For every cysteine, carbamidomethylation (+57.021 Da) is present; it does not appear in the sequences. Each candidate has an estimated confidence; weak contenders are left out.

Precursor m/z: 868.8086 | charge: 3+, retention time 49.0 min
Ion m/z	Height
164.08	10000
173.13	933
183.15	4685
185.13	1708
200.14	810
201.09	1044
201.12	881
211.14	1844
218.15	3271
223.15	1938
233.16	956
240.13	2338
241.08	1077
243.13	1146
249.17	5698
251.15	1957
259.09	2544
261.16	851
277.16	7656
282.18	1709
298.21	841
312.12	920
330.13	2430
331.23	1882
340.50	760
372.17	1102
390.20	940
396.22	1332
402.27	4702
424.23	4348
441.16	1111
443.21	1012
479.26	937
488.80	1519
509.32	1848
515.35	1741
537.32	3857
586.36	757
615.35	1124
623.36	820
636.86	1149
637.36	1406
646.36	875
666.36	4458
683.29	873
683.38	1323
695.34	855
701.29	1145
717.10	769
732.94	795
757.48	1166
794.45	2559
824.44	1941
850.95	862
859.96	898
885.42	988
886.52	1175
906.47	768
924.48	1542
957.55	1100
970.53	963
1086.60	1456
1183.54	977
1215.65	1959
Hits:
  [+26.0157]-HIFIEKPIANTVEEAEEIIALAK (very likely, 90%)
Modified residues: an acetaldehyde adduct on the N-terminus; Theoretical neutral mass: 2603.4211 Da; Bond coverage: 15 of 22; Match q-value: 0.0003; Protein match: Oxidoreductase domain protein (Fjoh_3447, A5FEA6); Residues: 86-108; Organism: Flavobacterium johnsoniae; Measured neutral mass: 2603.404 Da
Marked peaks:
ion	m/z
b1+	164.08
b2+	277.16
a2+	249.17
y4+	402.27
int PI-CO	183.15
b5+	666.36
b3+	424.23
b4+	537.32
y2+	218.15
b6+	794.45
int EE	259.09
int EEA	330.13
y11+	1215.65
b14++	824.44
y3+	331.23
a4+	509.32
int PI	211.14
y5+	515.35
int PIA	282.18
int IA	185.13
b16++	924.48
y10+	1086.60
b11-H2O++ M+1	637.36
int PIAN	396.22
y8+	886.52
y7+	757.48
b11-H2O++	636.86
int IE	243.13
int EEI	372.17
y9+	957.55
int EE-H2O	241.08
int EA	201.09
int AEEI	443.21
int IF-CO	233.16
int FIE	390.20
int EEA-H2O	312.12
b15++	859.96
y2-NH3+	201.12
b15-H2O++	850.95
int IF	261.16
int IIA	298.21
y2-H2O+	200.14

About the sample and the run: The material is from Flavobacterium johnsoniae UW101. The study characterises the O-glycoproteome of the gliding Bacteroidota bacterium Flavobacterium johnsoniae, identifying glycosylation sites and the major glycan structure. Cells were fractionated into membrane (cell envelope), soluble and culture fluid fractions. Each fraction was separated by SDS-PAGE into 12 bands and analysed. Digestion protease: trypsin. Instrument: Orbitrap Fusion Lumos.